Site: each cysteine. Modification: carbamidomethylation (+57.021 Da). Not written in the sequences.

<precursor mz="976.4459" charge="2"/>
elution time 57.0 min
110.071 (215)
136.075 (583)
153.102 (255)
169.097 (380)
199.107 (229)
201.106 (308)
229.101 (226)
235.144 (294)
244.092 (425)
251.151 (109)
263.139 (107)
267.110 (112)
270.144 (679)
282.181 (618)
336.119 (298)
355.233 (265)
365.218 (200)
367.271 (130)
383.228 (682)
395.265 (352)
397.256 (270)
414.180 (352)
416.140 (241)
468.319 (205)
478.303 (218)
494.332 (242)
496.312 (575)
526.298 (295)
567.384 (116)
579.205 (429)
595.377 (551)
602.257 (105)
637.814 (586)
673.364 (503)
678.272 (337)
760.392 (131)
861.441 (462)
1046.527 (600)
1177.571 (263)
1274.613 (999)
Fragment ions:
ion	m/z
immonium H	110.071
immonium Y	136.075
int PM-CO	201.106
int PM	229.101
a2+	235.144
int DQ	244.092
int HL	251.151
b2+	263.139
int EH	267.110
int YGD	336.119
y3+	397.256
int FEH	414.180
int GDQD	416.140
y4+	526.298
int PMGQTS	602.257
y11++	637.814
y5+	673.364
b6+	678.272
y6+	760.392
y7+	861.441
y9+	1046.527
y10+	1177.571
y11+	1274.613
Plausible peptides: {"VYGDQDPMGQTSFEHLK": "99%"}
PTMs: none | Theoretical neutral mass: 1950.8782 Da | Mass error: -0.5 ppm | Backbone bonds with an ion: 9 of 16 | Protein: Putative protein-lysine deacylase ABHD14B (ABHD14B, Q96IU4) | Organism: Homo sapiens | Residues the ladder does not order: V1-Y2, G3-D6, G9-Q10, H15-K17

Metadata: Source organism: Homo sapiens. Note that fragmentation was by HCD.